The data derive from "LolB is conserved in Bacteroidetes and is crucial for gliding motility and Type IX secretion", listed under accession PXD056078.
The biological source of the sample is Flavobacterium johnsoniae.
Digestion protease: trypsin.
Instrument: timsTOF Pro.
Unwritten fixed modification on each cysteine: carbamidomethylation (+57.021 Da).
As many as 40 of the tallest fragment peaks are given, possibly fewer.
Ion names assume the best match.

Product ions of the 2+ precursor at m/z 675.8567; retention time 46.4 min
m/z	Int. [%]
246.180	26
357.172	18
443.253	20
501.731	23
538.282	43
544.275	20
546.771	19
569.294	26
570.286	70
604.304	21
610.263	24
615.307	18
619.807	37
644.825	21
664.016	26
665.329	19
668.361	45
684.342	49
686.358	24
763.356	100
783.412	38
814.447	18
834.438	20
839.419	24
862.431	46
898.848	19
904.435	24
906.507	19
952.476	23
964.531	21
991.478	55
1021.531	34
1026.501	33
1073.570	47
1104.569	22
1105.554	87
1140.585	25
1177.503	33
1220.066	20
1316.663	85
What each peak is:
y2	246.180
y10-17^2+	544.275
y7	763.356
y8	862.431
y9	991.478
y10	1104.569
Putative IDs:
1) FVLEVVDMDGVK | probable, 90%
Monoisotopic mass: 1349.6901 Da | Explained intensity: 20% | Bonds covered: 5 of 11 | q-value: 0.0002